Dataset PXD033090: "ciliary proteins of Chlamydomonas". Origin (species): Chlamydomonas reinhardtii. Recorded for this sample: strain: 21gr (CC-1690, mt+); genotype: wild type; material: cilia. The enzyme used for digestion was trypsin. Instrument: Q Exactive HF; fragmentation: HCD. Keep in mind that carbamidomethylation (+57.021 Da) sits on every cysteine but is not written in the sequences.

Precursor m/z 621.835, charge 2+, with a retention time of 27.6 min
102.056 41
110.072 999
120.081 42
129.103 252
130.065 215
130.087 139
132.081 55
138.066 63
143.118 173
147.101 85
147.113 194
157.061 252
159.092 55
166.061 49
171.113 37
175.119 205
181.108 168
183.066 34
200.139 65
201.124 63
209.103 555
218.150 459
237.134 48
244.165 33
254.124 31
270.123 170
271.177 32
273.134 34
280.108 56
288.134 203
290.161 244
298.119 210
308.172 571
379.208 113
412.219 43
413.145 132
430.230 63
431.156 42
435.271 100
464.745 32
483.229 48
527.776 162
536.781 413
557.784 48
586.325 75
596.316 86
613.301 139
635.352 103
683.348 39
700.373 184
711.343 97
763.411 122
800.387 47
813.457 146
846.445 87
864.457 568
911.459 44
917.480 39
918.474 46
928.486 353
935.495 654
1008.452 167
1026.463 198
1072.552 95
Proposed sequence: AVHATQAEFLR - high, 99%
PTMs: none | Formula: C55H87N17O16 | Monoisotopic mass: 1241.6517 Da | Share of listed intensity explained: 54% | Order taken from the database: A1-V2, A7-E8, F9-L10
Explained peaks: immonium E 102.056; immonium H 110.072; immonium F 120.081; a2 143.118; b2 171.113; y1 175.119; HA-28 internal 181.108; HA internal 209.103; VH internal 237.134; y2-17 271.177; b3-18 290.161; b3 308.172; b4 379.208; y3 435.271; y9-18^2+ 527.776; y9^2+ 536.781; y5 635.352; y6 763.411; y7-18 846.445; y7 864.457; y8-18 917.480; y8-17 918.474; y8 935.495; y9 1072.552
Probably co-isolated: EWDINRPDAK, charge 2, m/z 622.31; its peaks: y1 147.113; y2 218.150; y4 430.230; b3 431.156; y6 700.373; y7 813.457; y8 928.486; b8 1026.463